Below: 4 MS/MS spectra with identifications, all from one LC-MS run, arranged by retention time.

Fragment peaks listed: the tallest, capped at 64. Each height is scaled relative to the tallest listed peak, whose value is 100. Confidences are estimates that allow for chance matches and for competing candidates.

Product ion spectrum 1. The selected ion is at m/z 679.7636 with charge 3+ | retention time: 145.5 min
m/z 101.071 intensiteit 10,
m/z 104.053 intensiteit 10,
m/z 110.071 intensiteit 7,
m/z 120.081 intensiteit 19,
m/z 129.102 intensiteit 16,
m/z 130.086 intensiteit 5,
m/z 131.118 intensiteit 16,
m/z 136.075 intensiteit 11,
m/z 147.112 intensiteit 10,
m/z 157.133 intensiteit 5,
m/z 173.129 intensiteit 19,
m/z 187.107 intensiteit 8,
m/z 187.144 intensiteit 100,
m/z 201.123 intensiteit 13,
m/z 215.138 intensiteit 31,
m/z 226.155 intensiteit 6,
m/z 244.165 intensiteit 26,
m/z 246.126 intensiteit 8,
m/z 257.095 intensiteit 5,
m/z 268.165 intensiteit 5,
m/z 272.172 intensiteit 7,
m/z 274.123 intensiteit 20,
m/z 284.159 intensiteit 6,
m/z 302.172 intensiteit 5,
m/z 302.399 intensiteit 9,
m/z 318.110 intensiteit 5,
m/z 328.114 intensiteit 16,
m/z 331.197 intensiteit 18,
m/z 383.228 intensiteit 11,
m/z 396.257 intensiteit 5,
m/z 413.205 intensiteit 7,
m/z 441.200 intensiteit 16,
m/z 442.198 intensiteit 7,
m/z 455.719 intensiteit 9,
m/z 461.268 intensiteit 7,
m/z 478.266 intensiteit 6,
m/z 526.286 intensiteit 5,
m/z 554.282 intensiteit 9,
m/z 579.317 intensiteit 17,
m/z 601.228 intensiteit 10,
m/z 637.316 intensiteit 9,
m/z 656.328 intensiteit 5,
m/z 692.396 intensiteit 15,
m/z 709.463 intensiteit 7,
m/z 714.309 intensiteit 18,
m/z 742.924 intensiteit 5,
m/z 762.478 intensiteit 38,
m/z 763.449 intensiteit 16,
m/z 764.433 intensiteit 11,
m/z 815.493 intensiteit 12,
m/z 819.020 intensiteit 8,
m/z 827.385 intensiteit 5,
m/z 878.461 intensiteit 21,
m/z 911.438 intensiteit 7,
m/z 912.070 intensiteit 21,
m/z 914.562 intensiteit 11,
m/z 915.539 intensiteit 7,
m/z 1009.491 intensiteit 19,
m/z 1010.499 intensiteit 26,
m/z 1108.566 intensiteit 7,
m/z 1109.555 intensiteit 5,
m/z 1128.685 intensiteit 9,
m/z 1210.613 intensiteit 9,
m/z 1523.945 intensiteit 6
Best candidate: TISVIPGLKTIVGALIQSVK
How sure: 90%
Formula: C94H169N23O26
Mass error: +4.0 ppm
Explained intensity: 38%
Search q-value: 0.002
Observed mass: 2036.269 Da
Ion assignments:
m/z 101.071 intensiteit 10 = immonium Q,
m/z 104.053 intensiteit 10 = unknown,
m/z 110.071 intensiteit 7 = unknown,
m/z 120.081 intensiteit 19 = unknown,
m/z 129.102 intensiteit 16 = y1-18,
m/z 130.086 intensiteit 5 = y1-17,
m/z 131.118 intensiteit 16 = unknown,
m/z 136.075 intensiteit 11 = unknown,
m/z 147.112 intensiteit 10 = y1,
m/z 157.133 intensiteit 5 = unknown,
m/z 173.129 intensiteit 19 = unknown,
m/z 187.107 intensiteit 8 = unknown,
m/z 187.144 intensiteit 100 = a2,
m/z 201.123 intensiteit 13 = unknown,
m/z 215.138 intensiteit 31 = b2,
m/z 226.155 intensiteit 6 = unknown,
m/z 244.165 intensiteit 26 = unknown,
m/z 246.126 intensiteit 8 = unknown,
m/z 257.095 intensiteit 5 = unknown,
m/z 268.165 intensiteit 5 = internal-IPG,
m/z 272.172 intensiteit 7 = unknown,
m/z 274.123 intensiteit 20 = unknown,
m/z 284.159 intensiteit 6 = b3-18,
m/z 302.172 intensiteit 5 = b3,
m/z 302.399 intensiteit 9 = unknown,
m/z 318.110 intensiteit 5 = unknown,
m/z 328.114 intensiteit 16 = unknown,
m/z 331.197 intensiteit 18 = unknown,
m/z 383.228 intensiteit 11 = b4-18,
m/z 396.257 intensiteit 5 = internal-PGLK,
m/z 413.205 intensiteit 7 = unknown,
m/z 441.200 intensiteit 16 = unknown,
m/z 442.198 intensiteit 7 = unknown,
m/z 455.719 intensiteit 9 = unknown,
m/z 461.268 intensiteit 7 = y4,
m/z 478.266 intensiteit 6 = unknown,
m/z 526.286 intensiteit 5 = unknown,
m/z 554.282 intensiteit 9 = unknown,
m/z 579.317 intensiteit 17 = unknown,
m/z 601.228 intensiteit 10 = unknown,
m/z 637.316 intensiteit 9 = unknown,
m/z 656.328 intensiteit 5 = unknown,
m/z 692.396 intensiteit 15 = unknown,
m/z 709.463 intensiteit 7 = unknown,
m/z 714.309 intensiteit 18 = unknown,
m/z 742.924 intensiteit 5 = unknown,
m/z 762.478 intensiteit 38 = y15^2,
m/z 763.449 intensiteit 16 = unknown,
m/z 764.433 intensiteit 11 = unknown,
m/z 815.493 intensiteit 12 = y8,
m/z 819.020 intensiteit 8 = y16^2,
m/z 827.385 intensiteit 5 = unknown,
m/z 878.461 intensiteit 21 = unknown,
m/z 911.438 intensiteit 7 = unknown,
m/z 912.070 intensiteit 21 = y18^2,
m/z 914.562 intensiteit 11 = y9,
m/z 915.539 intensiteit 7 = unknown,
m/z 1009.491 intensiteit 19 = unknown,
m/z 1010.499 intensiteit 26 = unknown,
m/z 1108.566 intensiteit 7 = unknown,
m/z 1109.555 intensiteit 5 = unknown,
m/z 1128.685 intensiteit 9 = y11,
m/z 1210.613 intensiteit 9 = unknown,
m/z 1523.945 intensiteit 6 = y15
Probable second peptide in the scan: LC(cam)PDDLITVMDAITFSPK/3 at m/z 679.34, with y2 at 244.165, b2 at 274.123, y3 at 331.197, y4 at 478.266, y5 at 579.317, b5 at 601.228, y6 at 692.396, b6 at 714.309, b7 at 827.385, y8 at 878.461, y9 at 1009.491, y10 at 1108.566

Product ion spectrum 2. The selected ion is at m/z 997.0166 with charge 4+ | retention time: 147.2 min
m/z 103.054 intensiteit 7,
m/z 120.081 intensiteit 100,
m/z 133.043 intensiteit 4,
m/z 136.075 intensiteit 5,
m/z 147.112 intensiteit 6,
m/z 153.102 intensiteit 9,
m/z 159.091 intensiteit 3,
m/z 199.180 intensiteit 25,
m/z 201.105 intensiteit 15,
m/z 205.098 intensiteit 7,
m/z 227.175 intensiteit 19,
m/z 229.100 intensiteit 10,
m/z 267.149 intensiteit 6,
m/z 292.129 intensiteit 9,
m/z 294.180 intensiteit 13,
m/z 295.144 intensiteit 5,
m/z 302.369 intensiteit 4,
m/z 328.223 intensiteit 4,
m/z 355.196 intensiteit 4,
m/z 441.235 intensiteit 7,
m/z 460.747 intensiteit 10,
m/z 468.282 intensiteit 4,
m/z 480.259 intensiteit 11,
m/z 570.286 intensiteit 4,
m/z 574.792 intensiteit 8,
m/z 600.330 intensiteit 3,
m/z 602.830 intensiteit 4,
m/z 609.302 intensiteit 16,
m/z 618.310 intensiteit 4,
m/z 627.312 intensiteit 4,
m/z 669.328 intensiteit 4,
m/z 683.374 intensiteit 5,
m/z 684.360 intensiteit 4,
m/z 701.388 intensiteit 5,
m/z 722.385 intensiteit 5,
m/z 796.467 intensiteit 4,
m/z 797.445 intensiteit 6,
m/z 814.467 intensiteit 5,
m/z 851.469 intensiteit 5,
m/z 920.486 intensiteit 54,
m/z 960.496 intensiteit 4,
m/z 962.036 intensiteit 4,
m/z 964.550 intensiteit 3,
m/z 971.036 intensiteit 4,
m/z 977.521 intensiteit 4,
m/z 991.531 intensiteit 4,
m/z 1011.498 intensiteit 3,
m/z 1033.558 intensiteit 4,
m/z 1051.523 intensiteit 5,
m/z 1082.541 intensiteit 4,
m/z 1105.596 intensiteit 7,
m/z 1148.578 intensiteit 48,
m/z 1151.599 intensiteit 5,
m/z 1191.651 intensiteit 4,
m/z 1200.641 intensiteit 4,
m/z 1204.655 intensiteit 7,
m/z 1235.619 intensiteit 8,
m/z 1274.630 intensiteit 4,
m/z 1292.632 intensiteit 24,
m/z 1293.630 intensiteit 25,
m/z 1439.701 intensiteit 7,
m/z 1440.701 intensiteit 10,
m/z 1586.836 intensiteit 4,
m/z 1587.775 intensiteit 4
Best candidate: ILTSANTLYQVIANRPALLDC(cam)AFFGSPMPTIEWFK
How sure: 99%
Formula: C185H282N44O50S2
Mass error: +1.4 ppm
Explained intensity: 87%
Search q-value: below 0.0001
Observed mass: 3984.037 Da
Ion assignments:
m/z 103.054 intensiteit 7 = unknown,
m/z 120.081 intensiteit 100 = immonium F,
m/z 133.043 intensiteit 4 = immonium C(cam),
m/z 136.075 intensiteit 5 = immonium Y,
m/z 147.112 intensiteit 6 = y1,
m/z 153.102 intensiteit 9 = unknown,
m/z 159.091 intensiteit 3 = immonium W,
m/z 199.180 intensiteit 25 = a2,
m/z 201.105 intensiteit 15 = internal-PM-28,
m/z 205.098 intensiteit 7 = internal-FG,
m/z 227.175 intensiteit 19 = b2,
m/z 229.100 intensiteit 10 = internal-PM,
m/z 267.149 intensiteit 6 = internal-FF-28,
m/z 292.129 intensiteit 9 = internal-YQ,
m/z 294.180 intensiteit 13 = y2,
m/z 295.144 intensiteit 5 = internal-FF,
m/z 302.369 intensiteit 4 = unknown,
m/z 328.223 intensiteit 4 = b3,
m/z 355.196 intensiteit 4 = unknown,
m/z 441.235 intensiteit 7 = internal-PTIE,
m/z 460.747 intensiteit 10 = y7^2,
m/z 468.282 intensiteit 4 = b5-18,
m/z 480.259 intensiteit 11 = y3,
m/z 570.286 intensiteit 4 = unknown,
m/z 574.792 intensiteit 8 = y9^2,
m/z 600.330 intensiteit 3 = b6,
m/z 602.830 intensiteit 4 = unknown,
m/z 609.302 intensiteit 16 = y4,
m/z 618.310 intensiteit 4 = y10^2,
m/z 627.312 intensiteit 4 = internal-PTIEW,
m/z 669.328 intensiteit 4 = internal-PMPTIE,
m/z 683.374 intensiteit 5 = b7-18,
m/z 684.360 intensiteit 4 = b7-17,
m/z 701.388 intensiteit 5 = b7,
m/z 722.385 intensiteit 5 = y5,
m/z 796.467 intensiteit 4 = unknown,
m/z 797.445 intensiteit 6 = b8-17,
m/z 814.467 intensiteit 5 = b8,
m/z 851.469 intensiteit 5 = unknown,
m/z 920.486 intensiteit 54 = y7,
m/z 960.496 intensiteit 4 = b9-17,
m/z 962.036 intensiteit 4 = b18-17^2,
m/z 964.550 intensiteit 3 = unknown,
m/z 971.036 intensiteit 4 = unknown,
m/z 977.521 intensiteit 4 = b9,
m/z 991.531 intensiteit 4 = unknown,
m/z 1011.498 intensiteit 3 = unknown,
m/z 1033.558 intensiteit 4 = unknown,
m/z 1051.523 intensiteit 5 = y8,
m/z 1082.541 intensiteit 4 = unknown,
m/z 1105.596 intensiteit 7 = b10,
m/z 1148.578 intensiteit 48 = y9,
m/z 1151.599 intensiteit 5 = unknown,
m/z 1191.651 intensiteit 4 = unknown,
m/z 1200.641 intensiteit 4 = unknown,
m/z 1204.655 intensiteit 7 = b11,
m/z 1235.619 intensiteit 8 = y10,
m/z 1274.630 intensiteit 4 = y11-18,
m/z 1292.632 intensiteit 24 = y11,
m/z 1293.630 intensiteit 25 = y11 M+1,
m/z 1439.701 intensiteit 7 = y12,
m/z 1440.701 intensiteit 10 = y12 M+1,
m/z 1586.836 intensiteit 4 = unknown,
m/z 1587.775 intensiteit 4 = unknown

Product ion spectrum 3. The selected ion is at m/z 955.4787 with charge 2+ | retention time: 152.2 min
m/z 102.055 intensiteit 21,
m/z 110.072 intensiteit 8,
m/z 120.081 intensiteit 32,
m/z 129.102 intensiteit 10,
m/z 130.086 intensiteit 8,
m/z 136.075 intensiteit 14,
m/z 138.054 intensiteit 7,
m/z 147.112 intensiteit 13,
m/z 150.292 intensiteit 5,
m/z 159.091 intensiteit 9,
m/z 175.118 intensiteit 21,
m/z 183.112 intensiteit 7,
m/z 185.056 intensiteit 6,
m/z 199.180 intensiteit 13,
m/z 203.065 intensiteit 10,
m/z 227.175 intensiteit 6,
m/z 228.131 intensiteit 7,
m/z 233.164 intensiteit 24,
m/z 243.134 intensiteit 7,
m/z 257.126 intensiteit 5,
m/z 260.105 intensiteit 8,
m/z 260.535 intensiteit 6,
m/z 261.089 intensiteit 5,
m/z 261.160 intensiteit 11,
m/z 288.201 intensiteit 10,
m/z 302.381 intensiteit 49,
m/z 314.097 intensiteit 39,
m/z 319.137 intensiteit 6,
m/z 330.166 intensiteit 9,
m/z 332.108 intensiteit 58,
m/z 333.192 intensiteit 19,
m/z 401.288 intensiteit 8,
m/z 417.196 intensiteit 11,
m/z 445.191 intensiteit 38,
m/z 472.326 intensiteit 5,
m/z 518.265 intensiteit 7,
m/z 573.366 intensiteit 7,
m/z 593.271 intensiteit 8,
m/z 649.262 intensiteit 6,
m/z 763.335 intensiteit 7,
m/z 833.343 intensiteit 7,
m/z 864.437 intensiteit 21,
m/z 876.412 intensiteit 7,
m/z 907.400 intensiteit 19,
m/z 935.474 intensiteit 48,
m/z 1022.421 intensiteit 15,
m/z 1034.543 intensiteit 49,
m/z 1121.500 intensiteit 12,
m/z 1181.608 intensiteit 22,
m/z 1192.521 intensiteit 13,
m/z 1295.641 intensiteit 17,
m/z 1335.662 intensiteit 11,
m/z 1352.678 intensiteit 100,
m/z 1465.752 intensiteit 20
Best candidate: DSELIGNFVAC(cam)MTAILR
How sure: 99%
Formula: C82H136N22O26S2
Mass error: -0.5 ppm
Explained intensity: 66%
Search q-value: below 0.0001
Observed mass: 1908.943 Da
Ion assignments:
m/z 102.055 intensiteit 21 = immonium E,
m/z 110.072 intensiteit 8 = unknown,
m/z 120.081 intensiteit 32 = immonium F,
m/z 129.102 intensiteit 10 = unknown,
m/z 130.086 intensiteit 8 = unknown,
m/z 136.075 intensiteit 14 = unknown,
m/z 138.054 intensiteit 7 = unknown,
m/z 147.112 intensiteit 13 = unknown,
m/z 150.292 intensiteit 5 = unknown,
m/z 159.091 intensiteit 9 = unknown,
m/z 175.118 intensiteit 21 = y1,
m/z 183.112 intensiteit 7 = unknown,
m/z 185.056 intensiteit 6 = b2-18,
m/z 199.180 intensiteit 13 = internal-LI-28,
m/z 203.065 intensiteit 10 = b2,
m/z 227.175 intensiteit 6 = internal-LI,
m/z 228.131 intensiteit 7 = unknown,
m/z 233.164 intensiteit 24 = unknown,
m/z 243.134 intensiteit 7 = internal-EL,
m/z 257.126 intensiteit 5 = unknown,
m/z 260.105 intensiteit 8 = unknown,
m/z 260.535 intensiteit 6 = unknown,
m/z 261.089 intensiteit 5 = unknown,
m/z 261.160 intensiteit 11 = unknown,
m/z 288.201 intensiteit 10 = y2,
m/z 302.381 intensiteit 49 = unknown,
m/z 314.097 intensiteit 39 = b3-18,
m/z 319.137 intensiteit 6 = internal-GNF,
m/z 330.166 intensiteit 9 = internal-SEL,
m/z 332.108 intensiteit 58 = b3,
m/z 333.192 intensiteit 19 = unknown,
m/z 401.288 intensiteit 8 = y3,
m/z 417.196 intensiteit 11 = a4,
m/z 445.191 intensiteit 38 = b4,
m/z 472.326 intensiteit 5 = y4,
m/z 518.265 intensiteit 7 = unknown,
m/z 573.366 intensiteit 7 = y5,
m/z 593.271 intensiteit 8 = unknown,
m/z 649.262 intensiteit 6 = unknown,
m/z 763.335 intensiteit 7 = unknown,
m/z 833.343 intensiteit 7 = unknown,
m/z 864.437 intensiteit 21 = y7,
m/z 876.412 intensiteit 7 = b8,
m/z 907.400 intensiteit 19 = unknown,
m/z 935.474 intensiteit 48 = y8,
m/z 1022.421 intensiteit 15 = unknown,
m/z 1034.543 intensiteit 49 = y9,
m/z 1121.500 intensiteit 12 = unknown,
m/z 1181.608 intensiteit 22 = y10,
m/z 1192.521 intensiteit 13 = unknown,
m/z 1295.641 intensiteit 17 = y11,
m/z 1335.662 intensiteit 11 = y12-17,
m/z 1352.678 intensiteit 100 = y12,
m/z 1465.752 intensiteit 20 = y13

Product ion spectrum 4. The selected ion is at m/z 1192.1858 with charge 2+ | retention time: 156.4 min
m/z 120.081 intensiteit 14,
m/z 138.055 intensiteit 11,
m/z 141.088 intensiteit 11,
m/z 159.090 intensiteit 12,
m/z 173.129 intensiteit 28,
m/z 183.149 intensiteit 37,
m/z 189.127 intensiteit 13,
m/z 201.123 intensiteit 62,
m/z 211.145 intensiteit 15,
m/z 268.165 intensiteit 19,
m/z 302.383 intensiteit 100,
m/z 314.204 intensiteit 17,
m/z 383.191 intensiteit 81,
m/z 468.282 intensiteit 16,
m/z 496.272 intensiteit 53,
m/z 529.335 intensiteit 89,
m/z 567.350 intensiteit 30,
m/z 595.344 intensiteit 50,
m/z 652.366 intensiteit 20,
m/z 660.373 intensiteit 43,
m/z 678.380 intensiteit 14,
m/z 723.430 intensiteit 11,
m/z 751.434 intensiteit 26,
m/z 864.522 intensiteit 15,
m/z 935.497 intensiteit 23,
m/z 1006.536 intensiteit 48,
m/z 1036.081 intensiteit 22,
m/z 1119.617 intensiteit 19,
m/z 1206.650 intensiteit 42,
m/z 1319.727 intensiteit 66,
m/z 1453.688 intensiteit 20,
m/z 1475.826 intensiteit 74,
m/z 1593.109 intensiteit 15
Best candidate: SLIPLGDLVGVISIAFQMPTIAK
How sure: 90%
Formula: C111H187N25O30S
Mass error: -1.1 ppm
Explained intensity: 71%
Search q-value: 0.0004
Observed mass: 2382.357 Da
Ion assignments:
m/z 120.081 intensiteit 14 = immonium F,
m/z 138.055 intensiteit 11 = unknown,
m/z 141.088 intensiteit 11 = unknown,
m/z 159.090 intensiteit 12 = unknown,
m/z 173.129 intensiteit 28 = a2,
m/z 183.149 intensiteit 37 = internal-IP-28,
m/z 189.127 intensiteit 13 = unknown,
m/z 201.123 intensiteit 62 = b2,
m/z 211.145 intensiteit 15 = internal-IP,
m/z 268.165 intensiteit 19 = internal-PLG,
m/z 302.383 intensiteit 100 = unknown,
m/z 314.204 intensiteit 17 = b3,
m/z 383.191 intensiteit 81 = internal-PLGD,
m/z 468.282 intensiteit 16 = unknown,
m/z 496.272 intensiteit 53 = internal-PLGDL,
m/z 529.335 intensiteit 89 = y5,
m/z 567.350 intensiteit 30 = unknown,
m/z 595.344 intensiteit 50 = internal-PLGDLV,
m/z 652.366 intensiteit 20 = unknown,
m/z 660.373 intensiteit 43 = y6,
m/z 678.380 intensiteit 14 = b7-18,
m/z 723.430 intensiteit 11 = unknown,
m/z 751.434 intensiteit 26 = unknown,
m/z 864.522 intensiteit 15 = unknown,
m/z 935.497 intensiteit 23 = y8,
m/z 1006.536 intensiteit 48 = y9,
m/z 1036.081 intensiteit 22 = unknown,
m/z 1119.617 intensiteit 19 = y10,
m/z 1206.650 intensiteit 42 = y11,
m/z 1319.727 intensiteit 66 = y12,
m/z 1453.688 intensiteit 20 = unknown,
m/z 1475.826 intensiteit 74 = y14,
m/z 1593.109 intensiteit 15 = unknown

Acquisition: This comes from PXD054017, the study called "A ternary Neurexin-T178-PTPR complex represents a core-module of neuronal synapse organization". The study's record names Mus musculus and Rattus norvegicus. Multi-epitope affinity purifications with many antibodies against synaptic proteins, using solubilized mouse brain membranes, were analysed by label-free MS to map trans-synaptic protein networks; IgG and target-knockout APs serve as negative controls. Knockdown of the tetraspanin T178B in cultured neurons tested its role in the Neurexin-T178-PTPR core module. Conditions of this sample: material: brain membrane fraction; treatment: none (input membranes); method: Q Exactive HF-X, HCD top25. Protease used: trypsin. Method used for fragmentation: HCD.